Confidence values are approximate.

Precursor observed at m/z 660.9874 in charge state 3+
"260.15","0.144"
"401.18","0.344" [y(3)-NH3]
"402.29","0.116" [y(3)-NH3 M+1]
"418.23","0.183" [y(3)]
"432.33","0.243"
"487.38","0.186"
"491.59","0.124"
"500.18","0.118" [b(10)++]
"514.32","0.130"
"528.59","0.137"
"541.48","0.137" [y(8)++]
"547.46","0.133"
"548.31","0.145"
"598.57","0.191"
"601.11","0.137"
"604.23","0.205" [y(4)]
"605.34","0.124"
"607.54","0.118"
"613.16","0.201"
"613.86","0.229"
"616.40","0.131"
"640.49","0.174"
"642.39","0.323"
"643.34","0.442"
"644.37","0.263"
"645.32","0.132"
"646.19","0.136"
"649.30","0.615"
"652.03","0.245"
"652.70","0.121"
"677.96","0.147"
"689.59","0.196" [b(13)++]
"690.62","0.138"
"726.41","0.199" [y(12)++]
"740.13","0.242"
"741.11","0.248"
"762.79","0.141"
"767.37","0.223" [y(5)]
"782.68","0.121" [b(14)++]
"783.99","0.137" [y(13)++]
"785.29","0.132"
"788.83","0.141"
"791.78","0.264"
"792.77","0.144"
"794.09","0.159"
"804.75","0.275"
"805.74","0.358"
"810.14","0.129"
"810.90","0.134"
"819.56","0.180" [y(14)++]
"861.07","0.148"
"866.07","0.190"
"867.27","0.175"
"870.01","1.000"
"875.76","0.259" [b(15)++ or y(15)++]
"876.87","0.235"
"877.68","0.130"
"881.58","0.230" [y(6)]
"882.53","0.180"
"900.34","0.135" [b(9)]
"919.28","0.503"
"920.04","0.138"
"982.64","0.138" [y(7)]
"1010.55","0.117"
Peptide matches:
1. ETIADADAIVTNYWWGR, 0.99
Modified residues: none
Molecular formula: C90H129N23O28
Share of listed intensity explained: 22%
Bonds covered: 9 of 16
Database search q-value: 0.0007
Protein: ABC-type glycerol-3-phosphate transport system, substrate-binding protein (SAMN02745229_00289, A0A1M5QET9)
Organism: Butyrivibrio fibrisolvens

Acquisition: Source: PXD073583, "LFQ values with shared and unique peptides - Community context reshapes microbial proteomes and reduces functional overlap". Recorded for this sample: medium: YCFA medium. Proteolysis was carried out with trypsin. The fragmentation method was CID. The fragment scans are low resolution (about ±0.5 m/z).